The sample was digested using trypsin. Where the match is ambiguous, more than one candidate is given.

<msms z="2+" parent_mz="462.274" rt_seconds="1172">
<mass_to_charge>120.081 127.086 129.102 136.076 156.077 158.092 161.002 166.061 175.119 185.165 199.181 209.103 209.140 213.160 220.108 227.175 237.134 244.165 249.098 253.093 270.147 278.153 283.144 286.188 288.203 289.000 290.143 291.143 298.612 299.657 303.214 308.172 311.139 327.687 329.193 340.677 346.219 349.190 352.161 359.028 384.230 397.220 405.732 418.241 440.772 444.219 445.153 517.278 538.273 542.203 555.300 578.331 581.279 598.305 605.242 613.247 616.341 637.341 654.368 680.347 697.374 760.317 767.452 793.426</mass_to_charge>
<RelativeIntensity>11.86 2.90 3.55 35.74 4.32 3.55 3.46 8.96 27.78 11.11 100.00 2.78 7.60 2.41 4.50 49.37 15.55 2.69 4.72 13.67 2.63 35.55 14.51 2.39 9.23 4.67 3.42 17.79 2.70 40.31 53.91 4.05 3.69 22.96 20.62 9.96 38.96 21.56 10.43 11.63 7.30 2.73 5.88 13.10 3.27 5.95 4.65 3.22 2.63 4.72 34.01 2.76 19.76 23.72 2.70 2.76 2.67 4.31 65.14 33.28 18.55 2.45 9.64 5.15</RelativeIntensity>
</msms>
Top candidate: IIVHDK(+43.01)R
Certainty: 55%
Runners-up: (+43.01)-IIVHDKR [25%]
The doubt is over which residue is modified.
Neutral mass: 922.533 Da
Marked peaks under the best match: a2+ (199.181); b2+ (227.175); y4++ (299.657); y2+ (346.219); y5-NH3+ (680.347); y1+ (175.119); y4+ (598.305); y5++ (349.190); y2-NH3+ (329.193); y4-NH3+ (581.279); y5+ (697.374); y4-NH3++ (291.143); internal VH (237.134); internal HD (253.093); internal IV-CO (185.165); internal VHD (352.161); y5-NH3++ (340.677); internal VH-CO (209.140); y3-NH3+ (444.219); y6++ (405.732); y6-NH3+ (793.426); y1-NH3+ (158.092); b5+ (578.331); y6-NH3++ (397.220); internal IV (213.160)